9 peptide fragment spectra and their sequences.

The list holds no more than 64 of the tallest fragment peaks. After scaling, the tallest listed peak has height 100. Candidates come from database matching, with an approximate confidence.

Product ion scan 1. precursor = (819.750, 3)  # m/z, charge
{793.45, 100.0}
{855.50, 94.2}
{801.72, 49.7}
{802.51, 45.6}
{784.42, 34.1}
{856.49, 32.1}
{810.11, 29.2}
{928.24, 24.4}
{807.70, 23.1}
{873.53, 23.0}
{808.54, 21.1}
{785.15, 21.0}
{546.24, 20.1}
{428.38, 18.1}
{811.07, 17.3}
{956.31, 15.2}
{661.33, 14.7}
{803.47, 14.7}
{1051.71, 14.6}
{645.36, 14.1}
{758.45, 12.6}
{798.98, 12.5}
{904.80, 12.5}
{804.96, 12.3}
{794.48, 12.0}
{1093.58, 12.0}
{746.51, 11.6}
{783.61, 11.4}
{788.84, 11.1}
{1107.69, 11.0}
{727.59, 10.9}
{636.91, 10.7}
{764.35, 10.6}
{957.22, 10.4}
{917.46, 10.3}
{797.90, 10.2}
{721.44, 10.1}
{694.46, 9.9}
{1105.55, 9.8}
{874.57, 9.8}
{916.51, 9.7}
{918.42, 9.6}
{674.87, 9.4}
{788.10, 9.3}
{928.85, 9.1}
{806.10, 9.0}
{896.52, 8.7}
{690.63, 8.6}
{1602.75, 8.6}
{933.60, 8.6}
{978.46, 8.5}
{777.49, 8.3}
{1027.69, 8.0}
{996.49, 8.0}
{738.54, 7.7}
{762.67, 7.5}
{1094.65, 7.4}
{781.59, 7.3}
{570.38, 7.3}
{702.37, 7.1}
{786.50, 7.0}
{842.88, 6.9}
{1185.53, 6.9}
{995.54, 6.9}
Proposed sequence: NKLPNESIVNYDSQPIVNAADR
ID confidence: 0.99
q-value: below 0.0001
Species: Magallana gigas
Fragment ions: 428.38 -> y8 2+; 546.24 -> y5; 636.91 -> b11 2+; 645.36 -> y6; 674.87 -> y12 2+; 694.46 -> b12 2+; 758.45 -> y7; 781.59 -> y14 2+; 783.61 -> b7; 801.72 -> b14 2+; 855.50 -> y8; 856.49 -> y8 13C; 896.52 -> b8; 978.46 -> b9-NH3; 995.54 -> b9; 1051.71 -> y19 2+; 1185.53 -> y11; 1602.75 -> b14

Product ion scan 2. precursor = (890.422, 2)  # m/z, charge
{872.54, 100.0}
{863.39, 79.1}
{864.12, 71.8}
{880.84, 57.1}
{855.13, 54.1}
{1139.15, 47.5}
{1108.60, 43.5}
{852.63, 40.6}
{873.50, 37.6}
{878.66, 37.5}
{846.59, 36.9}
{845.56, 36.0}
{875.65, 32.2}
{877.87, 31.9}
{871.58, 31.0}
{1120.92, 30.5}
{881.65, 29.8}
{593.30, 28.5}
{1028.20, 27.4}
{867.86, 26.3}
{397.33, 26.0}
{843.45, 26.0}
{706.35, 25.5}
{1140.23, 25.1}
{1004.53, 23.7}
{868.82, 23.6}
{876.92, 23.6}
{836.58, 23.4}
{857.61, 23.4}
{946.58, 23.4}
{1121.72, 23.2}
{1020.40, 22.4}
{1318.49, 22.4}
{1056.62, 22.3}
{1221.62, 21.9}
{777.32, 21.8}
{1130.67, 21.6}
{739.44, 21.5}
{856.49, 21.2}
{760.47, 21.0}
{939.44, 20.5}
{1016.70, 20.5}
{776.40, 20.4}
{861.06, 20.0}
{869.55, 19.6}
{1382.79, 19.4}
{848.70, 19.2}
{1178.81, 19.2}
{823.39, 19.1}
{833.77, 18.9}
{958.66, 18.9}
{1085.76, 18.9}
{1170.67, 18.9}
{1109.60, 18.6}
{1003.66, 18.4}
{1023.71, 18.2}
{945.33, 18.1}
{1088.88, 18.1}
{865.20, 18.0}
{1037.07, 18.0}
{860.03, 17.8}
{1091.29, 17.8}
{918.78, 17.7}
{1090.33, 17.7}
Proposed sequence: DDITNLSDEAIMSLSR
ID confidence: 0.90
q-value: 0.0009
Species: Magallana gigas
Fragment ions: 593.30 -> y5; 706.35 -> y6; 760.47 -> y7-NH3; 777.32 -> y7; 856.49 -> b8-H2O; 1004.53 -> y9-NH3; 1108.60 -> y10; 1109.60 -> y10 13C; 1221.62 -> y11; 1318.49 -> b12

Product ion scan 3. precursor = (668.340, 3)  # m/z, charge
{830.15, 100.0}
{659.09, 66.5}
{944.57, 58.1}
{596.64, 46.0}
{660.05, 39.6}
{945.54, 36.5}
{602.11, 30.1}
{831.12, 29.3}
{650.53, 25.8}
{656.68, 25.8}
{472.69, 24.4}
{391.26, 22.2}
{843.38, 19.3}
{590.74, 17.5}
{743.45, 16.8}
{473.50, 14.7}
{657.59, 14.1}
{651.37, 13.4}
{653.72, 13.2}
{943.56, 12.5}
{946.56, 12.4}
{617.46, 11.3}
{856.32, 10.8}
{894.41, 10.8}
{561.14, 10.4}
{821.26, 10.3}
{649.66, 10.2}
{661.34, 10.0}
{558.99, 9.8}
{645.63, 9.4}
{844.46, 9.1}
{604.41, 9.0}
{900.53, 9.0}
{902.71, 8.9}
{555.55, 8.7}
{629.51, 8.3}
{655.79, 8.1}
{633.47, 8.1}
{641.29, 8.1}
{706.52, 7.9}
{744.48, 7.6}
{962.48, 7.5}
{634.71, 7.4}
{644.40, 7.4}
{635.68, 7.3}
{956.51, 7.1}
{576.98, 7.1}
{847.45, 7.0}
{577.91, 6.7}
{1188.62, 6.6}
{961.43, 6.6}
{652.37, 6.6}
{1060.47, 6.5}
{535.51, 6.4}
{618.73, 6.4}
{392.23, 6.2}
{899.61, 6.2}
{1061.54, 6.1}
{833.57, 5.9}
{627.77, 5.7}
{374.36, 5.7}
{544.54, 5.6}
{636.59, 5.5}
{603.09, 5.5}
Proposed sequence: TDKPDLYQVSISDEHKK
ID confidence: 0.99
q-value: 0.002
Species: Magallana gigas
Fragment ions: 391.26 -> y10 3+; 596.64 -> y15 3+; 743.45 -> y6; 744.48 -> y6 13C; 830.15 -> y14 2+; 833.57 -> b7; 856.32 -> y7 or b15-H2O 2+; 894.41 -> y15 2+; 943.56 -> y8; 961.43 -> b8; 1060.47 -> b9

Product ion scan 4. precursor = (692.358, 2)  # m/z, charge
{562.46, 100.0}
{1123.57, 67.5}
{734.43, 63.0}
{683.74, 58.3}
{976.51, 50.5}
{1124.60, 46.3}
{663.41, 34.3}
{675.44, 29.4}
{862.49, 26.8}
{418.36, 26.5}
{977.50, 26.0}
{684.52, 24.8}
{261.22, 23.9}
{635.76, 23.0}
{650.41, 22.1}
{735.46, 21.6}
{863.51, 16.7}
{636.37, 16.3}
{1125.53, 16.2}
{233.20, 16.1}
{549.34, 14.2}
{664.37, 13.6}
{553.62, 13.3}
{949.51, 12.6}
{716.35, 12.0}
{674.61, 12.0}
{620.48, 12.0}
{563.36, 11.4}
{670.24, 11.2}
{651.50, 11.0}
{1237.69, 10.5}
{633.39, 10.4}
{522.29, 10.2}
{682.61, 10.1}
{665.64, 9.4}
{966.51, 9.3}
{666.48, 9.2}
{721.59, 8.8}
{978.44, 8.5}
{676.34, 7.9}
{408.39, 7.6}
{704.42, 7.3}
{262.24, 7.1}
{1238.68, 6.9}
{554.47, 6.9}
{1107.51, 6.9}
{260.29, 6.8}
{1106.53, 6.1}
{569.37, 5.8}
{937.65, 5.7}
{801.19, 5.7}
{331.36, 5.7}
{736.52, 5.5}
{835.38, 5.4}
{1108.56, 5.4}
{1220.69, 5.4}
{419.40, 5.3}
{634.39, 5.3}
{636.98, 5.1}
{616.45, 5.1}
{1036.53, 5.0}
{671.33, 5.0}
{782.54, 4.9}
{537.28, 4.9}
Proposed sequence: IFFNQANMSALK
ID confidence: 0.99
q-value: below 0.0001
Fragment ions: 233.20 -> a2; 260.29 -> y2; 261.22 -> b2; 331.36 -> y3; 408.39 -> b3; 418.36 -> y4; 419.40 -> y4 13C; 522.29 -> b4; 549.34 -> y5; 562.46 -> y10 2+; 633.39 -> b5-NH3; 634.39 -> b5-NH3 13C; 635.76 -> y11 2+; 650.41 -> b5; 651.50 -> b5 13C; 663.41 -> y6; 664.37 -> y6 13C; 683.74 -> parent-H2O 2+; 704.42 -> b6-NH3; 716.35 -> y7-H2O; 734.43 -> y7; 735.46 -> y7 13C; 835.38 -> b7; 862.49 -> y8; 863.51 -> y8 13C; 949.51 -> b8-NH3; 966.51 -> b8; 976.51 -> y9; 977.50 -> y9 13C; 1036.53 -> b9-NH3; 1107.51 -> b10-NH3; 1108.56 -> b10-NH3 13C; 1123.57 -> y10; 1220.69 -> b11-NH3; 1237.69 -> b11; 1238.68 -> b11 13C

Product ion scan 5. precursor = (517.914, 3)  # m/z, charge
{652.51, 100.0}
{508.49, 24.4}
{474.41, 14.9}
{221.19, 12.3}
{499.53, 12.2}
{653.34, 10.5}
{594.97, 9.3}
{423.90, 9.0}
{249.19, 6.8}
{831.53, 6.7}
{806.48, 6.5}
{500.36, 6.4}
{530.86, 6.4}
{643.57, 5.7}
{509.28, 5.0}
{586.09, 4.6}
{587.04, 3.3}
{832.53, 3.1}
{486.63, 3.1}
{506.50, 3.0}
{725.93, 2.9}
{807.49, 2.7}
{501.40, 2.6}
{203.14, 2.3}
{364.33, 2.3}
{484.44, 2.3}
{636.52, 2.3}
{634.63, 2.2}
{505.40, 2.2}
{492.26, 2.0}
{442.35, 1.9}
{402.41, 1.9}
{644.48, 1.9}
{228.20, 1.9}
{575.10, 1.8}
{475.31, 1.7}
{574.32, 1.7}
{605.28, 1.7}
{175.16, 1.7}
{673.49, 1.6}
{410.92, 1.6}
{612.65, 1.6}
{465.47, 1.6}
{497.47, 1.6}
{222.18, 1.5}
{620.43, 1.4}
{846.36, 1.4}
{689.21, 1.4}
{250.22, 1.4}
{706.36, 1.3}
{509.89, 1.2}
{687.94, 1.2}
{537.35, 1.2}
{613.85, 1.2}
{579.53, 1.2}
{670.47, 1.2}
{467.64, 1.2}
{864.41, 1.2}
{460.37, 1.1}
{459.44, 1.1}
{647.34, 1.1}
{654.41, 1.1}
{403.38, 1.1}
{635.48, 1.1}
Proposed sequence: TFDQLTPDESKDR
ID confidence: 0.99
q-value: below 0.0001
Fragment ions: 221.19 -> a2; 249.19 -> b2; 364.33 -> b3; 423.90 -> y7 2+; 474.41 -> y8 2+; 492.26 -> b4; 505.40 -> y4; 530.86 -> y9 2+; 594.97 -> y10 2+; 652.51 -> y11 2+; 725.93 -> y12 2+

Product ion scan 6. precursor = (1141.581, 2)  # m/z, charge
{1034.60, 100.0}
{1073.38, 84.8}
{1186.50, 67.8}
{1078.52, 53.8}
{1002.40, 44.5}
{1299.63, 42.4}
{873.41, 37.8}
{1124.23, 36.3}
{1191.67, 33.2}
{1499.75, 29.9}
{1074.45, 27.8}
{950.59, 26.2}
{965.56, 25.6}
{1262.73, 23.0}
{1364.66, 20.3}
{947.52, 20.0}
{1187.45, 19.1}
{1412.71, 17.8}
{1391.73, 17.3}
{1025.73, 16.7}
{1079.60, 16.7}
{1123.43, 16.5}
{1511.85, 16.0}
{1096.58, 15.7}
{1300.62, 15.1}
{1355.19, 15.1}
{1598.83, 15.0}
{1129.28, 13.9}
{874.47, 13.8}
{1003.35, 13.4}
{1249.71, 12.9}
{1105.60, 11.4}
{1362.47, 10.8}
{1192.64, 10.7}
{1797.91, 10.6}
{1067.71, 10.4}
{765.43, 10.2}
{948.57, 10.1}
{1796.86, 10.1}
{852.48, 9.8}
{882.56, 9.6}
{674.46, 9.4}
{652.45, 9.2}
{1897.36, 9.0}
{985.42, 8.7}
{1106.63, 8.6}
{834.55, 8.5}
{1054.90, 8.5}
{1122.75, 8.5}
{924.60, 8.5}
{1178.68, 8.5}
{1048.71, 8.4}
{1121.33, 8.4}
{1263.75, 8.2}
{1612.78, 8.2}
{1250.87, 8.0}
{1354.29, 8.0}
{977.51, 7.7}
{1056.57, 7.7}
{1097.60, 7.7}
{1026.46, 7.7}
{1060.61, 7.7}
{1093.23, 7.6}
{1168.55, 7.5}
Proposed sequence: TIPEASALSLILAENEENDPR
ID confidence: 0.90
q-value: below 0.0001
Species: Magallana gigas
Fragment ions: 652.45 -> b7-H2O; 765.43 -> b8-H2O; 852.48 -> b9-H2O; 873.41 -> y7; 874.47 -> y7 13C; 965.56 -> b10-H2O; 985.42 -> y8-NH3; 1002.40 -> y8; 1003.35 -> y8 13C; 1034.60 -> y19 2+; 1056.57 -> y9-NH3; 1073.38 -> y9; 1074.45 -> y9 13C; 1078.52 -> b11-H2O; 1079.60 -> b11-H2O 13C; 1096.58 -> b11; 1097.60 -> b11 13C; 1168.55 -> y10-H2O; 1186.50 -> y10; 1187.45 -> y10 13C; 1191.67 -> b12-H2O; 1192.64 -> b12-H2O 13C; 1262.73 -> b13-H2O; 1263.75 -> b13-H2O 13C; 1299.63 -> y11; 1300.62 -> y11 13C; 1391.73 -> b14-H2O; 1412.71 -> y12; 1499.75 -> y13; 1612.78 -> y14

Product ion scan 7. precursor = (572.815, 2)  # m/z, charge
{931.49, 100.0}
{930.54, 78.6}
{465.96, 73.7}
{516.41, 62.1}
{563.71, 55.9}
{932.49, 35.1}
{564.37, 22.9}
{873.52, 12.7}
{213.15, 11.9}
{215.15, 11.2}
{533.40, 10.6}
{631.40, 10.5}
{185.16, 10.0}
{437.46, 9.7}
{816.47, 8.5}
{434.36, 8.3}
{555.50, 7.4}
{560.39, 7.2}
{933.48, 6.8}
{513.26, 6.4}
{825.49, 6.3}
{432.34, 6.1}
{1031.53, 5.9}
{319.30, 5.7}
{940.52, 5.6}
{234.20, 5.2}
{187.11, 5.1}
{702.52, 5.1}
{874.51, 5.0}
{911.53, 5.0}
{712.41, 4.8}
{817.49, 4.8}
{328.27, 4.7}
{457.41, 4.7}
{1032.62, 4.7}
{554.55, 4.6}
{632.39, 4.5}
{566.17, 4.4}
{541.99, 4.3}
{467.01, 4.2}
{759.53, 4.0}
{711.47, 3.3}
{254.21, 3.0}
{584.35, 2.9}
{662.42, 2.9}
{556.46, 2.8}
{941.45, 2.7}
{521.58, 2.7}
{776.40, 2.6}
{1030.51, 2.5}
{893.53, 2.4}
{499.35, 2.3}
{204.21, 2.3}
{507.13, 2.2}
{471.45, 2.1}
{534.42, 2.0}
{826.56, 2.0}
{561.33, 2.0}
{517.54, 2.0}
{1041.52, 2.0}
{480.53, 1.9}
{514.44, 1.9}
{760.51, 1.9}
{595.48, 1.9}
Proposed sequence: ITGPNEVTVSK
ID confidence: 0.99
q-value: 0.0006
Fragment ions: 187.11 -> a2; 215.15 -> b2; 234.20 -> y2; 254.21 -> b3-H2O; 434.36 -> y4; 437.46 -> y8 2+; 465.96 -> y9 2+; 516.41 -> y10 2+; 533.40 -> y5; 534.42 -> y5 13C; 563.71 -> parent-H2O 2+; 584.35 -> a6; 662.42 -> y6; 711.47 -> b7; 759.53 -> y7-NH3; 760.51 -> y7-NH3 13C; 776.40 -> y7; 873.52 -> y8; 874.51 -> y8 13C; 893.53 -> b9-H2O; 911.53 -> b9; 930.54 -> y9; 1031.53 -> y10; 1032.62 -> y10 13C

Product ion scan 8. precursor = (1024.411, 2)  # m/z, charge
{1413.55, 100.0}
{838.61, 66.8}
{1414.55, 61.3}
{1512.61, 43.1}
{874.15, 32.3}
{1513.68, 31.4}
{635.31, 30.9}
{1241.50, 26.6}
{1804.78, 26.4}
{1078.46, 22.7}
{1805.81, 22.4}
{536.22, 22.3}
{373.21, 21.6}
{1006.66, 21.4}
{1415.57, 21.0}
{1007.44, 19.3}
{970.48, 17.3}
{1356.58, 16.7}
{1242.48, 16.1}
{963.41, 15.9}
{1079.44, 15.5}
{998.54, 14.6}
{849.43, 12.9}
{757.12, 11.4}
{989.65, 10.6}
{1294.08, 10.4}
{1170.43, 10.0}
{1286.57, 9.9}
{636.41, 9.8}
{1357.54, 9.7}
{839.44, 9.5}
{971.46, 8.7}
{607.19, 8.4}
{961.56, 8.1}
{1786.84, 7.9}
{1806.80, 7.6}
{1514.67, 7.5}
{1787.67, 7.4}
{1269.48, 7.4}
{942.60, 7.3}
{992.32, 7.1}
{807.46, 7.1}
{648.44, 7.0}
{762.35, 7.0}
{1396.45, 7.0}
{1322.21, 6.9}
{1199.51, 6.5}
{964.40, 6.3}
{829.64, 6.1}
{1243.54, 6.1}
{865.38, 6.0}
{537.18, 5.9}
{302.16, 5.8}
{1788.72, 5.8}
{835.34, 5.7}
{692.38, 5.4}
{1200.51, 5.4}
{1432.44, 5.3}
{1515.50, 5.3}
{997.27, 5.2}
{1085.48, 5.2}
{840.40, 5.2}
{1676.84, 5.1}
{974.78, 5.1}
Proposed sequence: DWAYVGDYDNSNDSSDPK
ID confidence: 0.99
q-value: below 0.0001
Species: Magallana gigas
Fragment ions: 302.16 -> b2; 373.21 -> b3; 536.22 -> b4; 537.18 -> b4 13C; 607.19 -> a5; 635.31 -> b5; 636.41 -> b5 13C; 648.44 -> y6; 692.38 -> b6; 757.12 -> y14 2+; 762.35 -> y7; 807.46 -> b7; 838.61 -> y15 2+; 849.43 -> y8; 874.15 -> y16 2+; 963.41 -> y9; 964.40 -> y9 13C; 970.48 -> b8; 971.46 -> b8 13C; 1078.46 -> y10; 1079.44 -> y10 13C; 1085.48 -> b9; 1199.51 -> b10; 1200.51 -> b10 13C; 1241.50 -> y11; 1242.48 -> y11 13C; 1269.48 -> b11-NH3; 1286.57 -> b11; 1356.58 -> y12; 1357.54 -> y12 13C; 1396.45 -> y13-NH3; 1413.55 -> y13; 1414.55 -> y13 13C; 1512.61 -> y14; 1513.68 -> y14 13C; 1804.78 -> b16; 1805.81 -> b16 13C

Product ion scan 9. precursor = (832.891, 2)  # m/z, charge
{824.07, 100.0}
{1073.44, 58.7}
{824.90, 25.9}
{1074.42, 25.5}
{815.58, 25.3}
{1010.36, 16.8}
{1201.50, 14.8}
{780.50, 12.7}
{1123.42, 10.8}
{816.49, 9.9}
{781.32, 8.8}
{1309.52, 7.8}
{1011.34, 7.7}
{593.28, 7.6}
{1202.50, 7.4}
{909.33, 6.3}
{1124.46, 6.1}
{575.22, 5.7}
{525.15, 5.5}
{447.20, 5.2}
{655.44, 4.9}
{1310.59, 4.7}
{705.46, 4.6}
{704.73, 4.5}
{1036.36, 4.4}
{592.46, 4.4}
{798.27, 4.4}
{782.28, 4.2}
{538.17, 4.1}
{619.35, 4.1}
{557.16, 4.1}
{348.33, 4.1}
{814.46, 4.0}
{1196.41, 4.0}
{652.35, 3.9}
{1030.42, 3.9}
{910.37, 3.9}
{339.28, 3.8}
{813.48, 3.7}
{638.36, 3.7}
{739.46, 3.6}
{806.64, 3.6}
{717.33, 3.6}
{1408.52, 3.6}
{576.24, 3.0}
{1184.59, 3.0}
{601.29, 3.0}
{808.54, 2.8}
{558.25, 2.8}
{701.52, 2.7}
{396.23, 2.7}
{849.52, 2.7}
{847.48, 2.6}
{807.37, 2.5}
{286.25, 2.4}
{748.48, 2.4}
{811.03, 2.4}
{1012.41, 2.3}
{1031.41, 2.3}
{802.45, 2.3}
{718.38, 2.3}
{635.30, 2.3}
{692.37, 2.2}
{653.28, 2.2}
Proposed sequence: QQVGELTQENDFEK
ID confidence: 0.99
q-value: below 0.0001
Fragment ions: 396.23 -> b4-NH3; 525.15 -> b5-NH3; 538.17 -> y4; 635.30 -> y5-NH3; 638.36 -> b6-NH3; 652.35 -> y5; 653.28 -> y5 13C; 704.73 -> y12 2+; 781.32 -> y6; 782.28 -> y6 13C; 824.07 -> parent-H2O 2+; 909.33 -> y7; 910.37 -> y7 13C; 1010.36 -> y8; 1011.34 -> y8 13C; 1123.42 -> y9; 1124.46 -> y9 13C; 1309.52 -> y11; 1310.59 -> y11 13C; 1408.52 -> y12

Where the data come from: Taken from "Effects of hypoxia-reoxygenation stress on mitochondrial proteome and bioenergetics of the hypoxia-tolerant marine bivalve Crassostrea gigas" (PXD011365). The sample under study is from Magallana gigas. The proteins had been digested by trypsin. The fragment scans are low resolution (about ±0.5 m/z).